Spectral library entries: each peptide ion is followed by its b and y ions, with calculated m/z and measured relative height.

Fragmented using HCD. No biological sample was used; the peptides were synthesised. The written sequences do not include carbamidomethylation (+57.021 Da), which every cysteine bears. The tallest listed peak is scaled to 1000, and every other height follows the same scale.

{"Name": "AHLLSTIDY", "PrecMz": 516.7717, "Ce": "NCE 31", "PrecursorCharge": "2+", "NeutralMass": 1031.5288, "mz": [851.4622,736.4352,623.3511,522.3035,435.2714,322.1874,297.1081,209.1033,182.0812], "rel": [190,70,240,100,380,560,830,240,1000], "assignment": ["b8","b7","b6","b5","b4","b3","y2","b2","y1"]}

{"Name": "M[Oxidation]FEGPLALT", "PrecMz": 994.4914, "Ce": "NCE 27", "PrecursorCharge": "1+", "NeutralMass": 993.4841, "mz": [875.4332,847.4560,762.3491,700.3876,691.3120,578.2279,571.3450,514.3235,481.1751,424.1537,304.1867,295.1111], "rel": [610,140,1000,130,340,40,350,410,200,280,30,220], "assignment": ["b8","y8","b7","y7","b6","b5","y6","y5","b4","b3","y3","b2"]}

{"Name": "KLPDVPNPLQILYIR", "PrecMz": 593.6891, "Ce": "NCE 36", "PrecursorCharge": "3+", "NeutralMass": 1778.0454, "mz": [1226.7256,1129.6729,1102.6255,1015.6299,974.5670,918.5771,805.4930,764.4301,746.4321,677.4344,663.4006,650.3872,564.3504,553.3344,508.3186,454.2660,451.2664,431.2451,382.7187,325.6972,288.2030,242.1863,175.1190], "rel": [30,20,20,140,40,90,1000,970,20,440,10,20,350,310,40,40,220,30,30,60,70,50,160], "assignment": ["y10","y9","b10","y8","b9","y7","y6","b7","b13²⁺","y5","y11²⁺","b6","y4","b5","y8²⁺","b4","y3","b8²⁺","b7²⁺","b6²⁺","y2","b2","y1"]}

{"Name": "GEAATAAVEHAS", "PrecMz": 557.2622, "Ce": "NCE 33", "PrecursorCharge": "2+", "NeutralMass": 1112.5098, "mz": [927.4531,856.4159,785.3788,684.3311,613.2940,572.2675,542.2569,501.2303,443.1885,430.1932,393.1931,342.6692,329.1456,314.1459,258.1085,187.0713,177.0870], "rel": [130,170,390,330,360,10,200,30,250,70,40,10,170,500,970,1000,30], "assignment": ["y10","y9","y8","y7","y6","b7","y5","b6","y4","b5","y8²⁺","y7²⁺","b4","y3","b3","b2","y2"]}

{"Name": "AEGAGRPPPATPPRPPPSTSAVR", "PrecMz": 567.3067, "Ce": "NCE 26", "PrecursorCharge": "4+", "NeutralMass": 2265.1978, "mz": [1005.5112,904.4636,862.9758,765.9230,732.3942,717.3890,689.3800,681.8781,670.3728,646.6938,631.3542,582.8278,575.6530,542.2681,503.2592,421.2386,368.6905,258.1085,201.0870], "rel": [10,10,20,30,50,20,1000,40,50,80,130,30,20,10,20,40,20,30,160], "assignment": ["b11","b10","y17²⁺","y15²⁺","y22³⁺","y7","y21³⁺","y13²⁺","y20³⁺","y19³⁺","y12²⁺","y11²⁺","y17³⁺","b6","b11²⁺","y12³⁺","b8²⁺","b3","b2"]}

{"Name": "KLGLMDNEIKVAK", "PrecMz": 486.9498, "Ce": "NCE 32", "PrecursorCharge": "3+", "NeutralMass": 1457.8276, "mz": [1047.5503,1014.5289,916.5098,901.4448,801.4828,772.4022,687.4399,665.8736,658.3593,621.3497,609.3315,580.8208,558.3973,543.3323,524.2788,458.7585,451.2260,445.3133,412.2918,401.2451,317.2183,299.2078,279.7023,242.1863,218.1499,147.1128], "rel": [484,226,677,355,355,258,258,645,355,97,903,129,613,419,516,97,97,742,355,258,645,194,258,161,709,1000], "assignment": ["y9","b9","y8","b8","y7","b7","y6","y12²⁺","b6","b11²⁺","y11²⁺","y10²⁺","y5","b5","y9²⁺","y8²⁺","b8²⁺","y4","b4","y7²⁺","y3","b3","y5²⁺","b2","y2","y1"]}